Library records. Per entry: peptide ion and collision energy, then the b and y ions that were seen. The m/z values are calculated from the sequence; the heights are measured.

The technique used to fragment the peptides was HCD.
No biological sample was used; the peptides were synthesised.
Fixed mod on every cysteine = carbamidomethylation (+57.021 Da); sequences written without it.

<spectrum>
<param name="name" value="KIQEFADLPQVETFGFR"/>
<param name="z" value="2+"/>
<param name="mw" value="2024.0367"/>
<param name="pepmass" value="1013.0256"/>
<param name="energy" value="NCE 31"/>
<productMz>175.119 242.186 322.187 370.245 379.209 499.287 526.277 540.777 627.325 646.356 717.393 756.367 832.420 855.436 945.504 983.495 1080.547 1193.631 1308.658 1379.695 1526.764 1655.806 1783.865</productMz>
<I>5 2 2 5 4 7 4 2 12 6 8 8 17 5 21 4 100 30 23 26 19 11 5</I>
<assignment>"y1" "b2" "y2" "b3" "y3" "b4" "y4" "y9++" "y5" "b5" "b6" "y6" "b7" "y7" "b8" "y8" "y9" "y10" "y11" "y12" "y13" "y14" "y15"</assignment>
</spectrum>

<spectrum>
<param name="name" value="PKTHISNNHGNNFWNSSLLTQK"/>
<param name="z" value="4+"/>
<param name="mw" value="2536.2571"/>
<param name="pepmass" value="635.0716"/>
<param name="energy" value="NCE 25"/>
<productMz>147.113 376.219 438.881 445.751 487.904 489.303 549.931 587.945 602.387 616.956 625.303 657.819 689.419 731.353 776.451 824.392 881.414 890.494 924.930 968.446 1076.573</productMz>
<I>3 9 10 3 9 20 12 23 15 16 2 33 17 100 28 33 15 33 3 3 7</I>
<assignment>"y1" "y3" "b12+++" "y8++" "b13+++" "y4" "b14+++" "b15+++" "y5" "b16+++" "y16+++" "b12++" "y6" "b13++" "y7" "b14++" "b15++" "y8" "b16++" "b17++" "y9"</assignment>
</spectrum>

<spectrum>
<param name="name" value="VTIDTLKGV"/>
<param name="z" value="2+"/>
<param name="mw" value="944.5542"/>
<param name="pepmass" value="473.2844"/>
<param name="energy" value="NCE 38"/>
<productMz>118.086 175.108 201.123 303.203 416.287 517.334 632.361 745.445 846.493</productMz>
<I>15 5 54 100 14 17 37 8 7</I>
<assignment>"y1" "y2" "b2" "y3" "y4" "y5" "y6" "y7" "y8"</assignment>
</spectrum>

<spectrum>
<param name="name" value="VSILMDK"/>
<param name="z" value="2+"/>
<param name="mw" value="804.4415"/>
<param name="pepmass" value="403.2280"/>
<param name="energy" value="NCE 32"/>
<productMz>147.113 187.108 253.636 262.140 300.192 310.178 393.180 506.264 619.348 706.380</productMz>
<I>30 29 1 90 1 1 100 88 40 85</I>
<assignment>"y1" "b2" "y4++" "y2" "b3" "y5++" "y3" "y4" "y5" "y6"</assignment>
</spectrum>

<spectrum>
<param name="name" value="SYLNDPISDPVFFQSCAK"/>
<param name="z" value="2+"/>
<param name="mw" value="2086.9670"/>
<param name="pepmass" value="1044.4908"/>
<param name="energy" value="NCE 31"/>
<productMz>147.113 218.150 251.103 364.187 378.181 465.213 478.230 542.268 593.257 593.271 690.309 740.340 748.366 803.393 805.880 887.408 890.425 986.476 1005.452 1083.529 1198.556 1285.588 1398.672 1495.710 1495.725 1610.752 1724.795</productMz>
<I>3 3 63 22 9 25 7 1 42 42 1 36 21 9 1 39 2 4 4 100 24 42 6 41 41 4 2</I>
<assignment>"y1" "y2" "b2" "b3" "y3" "y4" "b4" "y9++" "b5" "y5" "b6" "y6" "y13++" "b7" "y14++" "y7" "b8" "y8" "b9" "y9" "y10" "y11" "y12" "b13" "y13" "y14" "y15"</assignment>
</spectrum>

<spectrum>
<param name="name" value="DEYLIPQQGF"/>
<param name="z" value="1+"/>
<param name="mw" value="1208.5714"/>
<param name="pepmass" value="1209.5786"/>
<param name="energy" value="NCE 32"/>
<productMz>166.086 223.108 245.077 351.166 408.140 479.225 521.224 576.278 634.308 689.362</productMz>
<I>16 10 41 40 96 7 21 100 1 6</I>
<assignment>"y1" "y2" "b2" "y3" "b3" "y4" "b4" "y5" "b5" "y6"</assignment>
</spectrum>